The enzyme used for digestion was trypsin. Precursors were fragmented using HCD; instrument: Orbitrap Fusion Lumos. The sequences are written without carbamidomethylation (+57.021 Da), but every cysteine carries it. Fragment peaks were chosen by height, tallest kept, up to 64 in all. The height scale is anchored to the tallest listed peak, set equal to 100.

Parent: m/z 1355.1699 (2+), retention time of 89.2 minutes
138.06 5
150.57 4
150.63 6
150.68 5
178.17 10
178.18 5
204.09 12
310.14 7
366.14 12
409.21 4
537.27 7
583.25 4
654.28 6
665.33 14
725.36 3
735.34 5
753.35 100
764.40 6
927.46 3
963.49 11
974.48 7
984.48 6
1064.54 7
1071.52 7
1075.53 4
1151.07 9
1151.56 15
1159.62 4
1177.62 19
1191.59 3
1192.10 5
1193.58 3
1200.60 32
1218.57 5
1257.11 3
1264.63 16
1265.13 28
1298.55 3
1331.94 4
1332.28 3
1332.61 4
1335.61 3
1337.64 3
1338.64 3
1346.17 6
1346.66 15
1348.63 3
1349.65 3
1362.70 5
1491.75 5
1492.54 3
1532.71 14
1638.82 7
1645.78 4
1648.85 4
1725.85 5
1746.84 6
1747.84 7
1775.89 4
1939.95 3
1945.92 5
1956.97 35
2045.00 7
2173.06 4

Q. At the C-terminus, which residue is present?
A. Y, tyrosine.

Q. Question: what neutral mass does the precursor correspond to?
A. 2708.325 Da, from (m/z − 1.00728) × 2.

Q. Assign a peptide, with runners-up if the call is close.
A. THTQDAVPLTLGQEFSGYVQQVQY
Probability correct: 99%
Runners-up: none

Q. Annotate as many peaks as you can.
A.
y2: 310.14
y3: 409.21
y4: 537.27
b5: 583.25
b6: 654.28
y5: 665.33
a7: 725.36
b7-H2O: 735.34
b7: 753.35
y6: 764.40
y7: 927.46
b9: 963.49
y8: 984.48
b10: 1064.54
y9: 1071.52
b21²⁺: 1151.07
b21²⁺ isotope: 1151.56
b11-H2O: 1159.62
b11: 1177.62
b22-H2O²⁺: 1191.59
b22²⁺: 1200.60
y10: 1218.57
b23²⁺: 1264.63
b23²⁺ isotope: 1265.13
parent-H2O²⁺: 1346.17
parent-H2O²⁺ isotope: 1346.66
b13: 1362.70
b14: 1491.75
y13: 1532.71
b15: 1638.82
y14: 1645.78
b16: 1725.85
y15: 1746.84
y15 isotope: 1747.84
y17-NH3: 1939.95
b18: 1945.92
y17: 1956.97
b19: 2045.00
b20: 2173.06

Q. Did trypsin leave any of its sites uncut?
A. None were missed.

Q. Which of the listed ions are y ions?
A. y2, y3, y4, y5, y6, y7, y8, y9, y10, y13, y14, y15 and y17.

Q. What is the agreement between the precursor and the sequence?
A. Referenced to the computed m/z of 1355.1614, the error is +6.3 ppm.